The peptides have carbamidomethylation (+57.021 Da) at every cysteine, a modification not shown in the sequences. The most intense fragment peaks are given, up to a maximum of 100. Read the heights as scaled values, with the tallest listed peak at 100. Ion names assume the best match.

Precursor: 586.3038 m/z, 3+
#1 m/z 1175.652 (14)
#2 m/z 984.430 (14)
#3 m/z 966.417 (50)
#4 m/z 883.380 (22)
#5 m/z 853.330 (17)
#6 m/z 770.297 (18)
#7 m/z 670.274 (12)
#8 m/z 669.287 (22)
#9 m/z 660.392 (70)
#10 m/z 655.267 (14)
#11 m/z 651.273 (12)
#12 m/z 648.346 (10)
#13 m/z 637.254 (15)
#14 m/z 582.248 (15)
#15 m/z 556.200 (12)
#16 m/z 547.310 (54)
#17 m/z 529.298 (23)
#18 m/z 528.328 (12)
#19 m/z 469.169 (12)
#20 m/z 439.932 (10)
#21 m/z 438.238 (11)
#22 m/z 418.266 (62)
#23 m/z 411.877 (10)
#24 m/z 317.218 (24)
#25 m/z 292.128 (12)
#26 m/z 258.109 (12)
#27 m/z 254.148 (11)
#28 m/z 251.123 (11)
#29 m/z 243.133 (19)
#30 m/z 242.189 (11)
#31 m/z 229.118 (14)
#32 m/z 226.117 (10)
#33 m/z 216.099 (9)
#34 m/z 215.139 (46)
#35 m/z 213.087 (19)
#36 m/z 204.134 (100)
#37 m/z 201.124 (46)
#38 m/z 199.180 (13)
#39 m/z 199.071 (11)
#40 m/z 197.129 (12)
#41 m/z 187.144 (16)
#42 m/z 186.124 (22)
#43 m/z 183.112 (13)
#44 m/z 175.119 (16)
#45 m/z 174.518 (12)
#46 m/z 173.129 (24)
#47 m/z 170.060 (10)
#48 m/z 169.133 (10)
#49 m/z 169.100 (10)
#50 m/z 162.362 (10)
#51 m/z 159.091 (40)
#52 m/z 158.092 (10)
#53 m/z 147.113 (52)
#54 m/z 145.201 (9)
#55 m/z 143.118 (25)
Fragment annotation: y1 at 147.113, y2-H2O at 186.124, int. TL-CO at 187.144, int. TL-H2O at 197.129, a2 at 201.124, y2 at 204.134, int. TL at 215.139, b2 at 229.118, int. LE at 243.133, y3 at 317.218, y4 at 418.266, int. DSEH at 469.169, y5-H2O at 529.298, y5 at 547.310, b5 at 582.248, y12-NH3++ at 648.346, b6-H2O at 651.273, y6 at 660.392, b6 at 669.287, b8 at 883.380, b9-H2O at 966.417, b9 at 984.430, y11 at 1175.652
Ranking:
1) IDSEHSVDTLLETLGK - firm, 99%
Precursor error: +0.3 ppm
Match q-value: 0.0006
Source protein: Copper transport protein ATOX1 (A0A9L0RWE3)
Location: 82-97
Neutral mass: 1755.890 Da
Peptide ends: one end was not made by the enzyme

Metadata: Origin (species): Equus caballus. Peptides were generated by digestion with trypsin. Tandem mass spectra were obtained by HCD.